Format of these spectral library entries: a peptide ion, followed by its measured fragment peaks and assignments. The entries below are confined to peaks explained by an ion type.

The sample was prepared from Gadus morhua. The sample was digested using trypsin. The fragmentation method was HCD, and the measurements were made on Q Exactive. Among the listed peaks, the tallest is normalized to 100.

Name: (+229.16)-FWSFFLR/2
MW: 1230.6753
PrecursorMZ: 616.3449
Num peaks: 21
112.09 6 R-NH3 immonium
120.08 77 F immonium
158.09 13 y1-NH3
159.09 31 W immonium
175.12 60 y1
230.17 100 tag ion
271.18 13 y2-NH3
349.24 14 a1
377.24 26 b1
418.24 6 y3-NH3
435.27 6 y3
563.32 14 b2
632.34 10 b3-H2O
650.35 36 b3
669.37 7 y5
769.42 16 a4
779.41 10 b4-H2O
797.42 39 b4
855.45 18 y6
916.49 11 a5
944.49 16 b5
Probability: 99%